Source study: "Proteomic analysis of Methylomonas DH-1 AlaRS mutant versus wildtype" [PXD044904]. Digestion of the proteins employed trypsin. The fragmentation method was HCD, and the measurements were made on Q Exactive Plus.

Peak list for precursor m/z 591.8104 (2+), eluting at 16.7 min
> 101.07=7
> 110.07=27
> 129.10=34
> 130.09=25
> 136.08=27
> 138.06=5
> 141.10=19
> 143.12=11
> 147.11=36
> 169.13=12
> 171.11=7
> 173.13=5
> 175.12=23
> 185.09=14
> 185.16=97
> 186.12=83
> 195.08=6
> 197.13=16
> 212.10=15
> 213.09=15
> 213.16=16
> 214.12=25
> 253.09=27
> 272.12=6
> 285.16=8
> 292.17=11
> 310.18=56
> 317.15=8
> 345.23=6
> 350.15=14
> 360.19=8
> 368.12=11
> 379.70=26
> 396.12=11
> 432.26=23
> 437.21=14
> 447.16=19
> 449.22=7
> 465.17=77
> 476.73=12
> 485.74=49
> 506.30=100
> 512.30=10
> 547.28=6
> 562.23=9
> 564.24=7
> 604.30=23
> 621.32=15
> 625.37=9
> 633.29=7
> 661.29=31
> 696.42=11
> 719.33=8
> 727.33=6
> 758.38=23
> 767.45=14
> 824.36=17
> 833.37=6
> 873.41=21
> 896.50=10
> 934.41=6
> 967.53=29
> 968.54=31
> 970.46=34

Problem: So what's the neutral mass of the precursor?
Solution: Take the m/z, subtract 1.00728, multiply what remains by 2, and you get 1181.606 Da.

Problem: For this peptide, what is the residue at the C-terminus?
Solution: K = lysine.

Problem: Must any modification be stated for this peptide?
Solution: No, none.

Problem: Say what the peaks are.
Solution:
147.11  y1
310.18  y2
506.30  y4
621.32  y5
758.38  y6
379.70  y6++
873.41  y7
437.21  y7++
970.46  y8
485.74  y8++
213.16  b2
129.10  y1-H2O
130.09  y1-NH3
292.17  y2-H2O
476.73  y8-H2O++
185.16  a2
169.13  internal VP-CO
185.09  internal PD-CO
197.13  internal VP
213.09  internal PD
253.09  internal DH
350.15  internal PDH
360.19  internal PVY
368.12  internal DHD
449.22  internal VPDH
465.17  internal PDHD
562.23  internal PDHDP
661.29  internal PDHDPV
110.07  imm H
136.08  imm Y

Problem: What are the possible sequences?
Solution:
- LVPDHDPVYK - 99%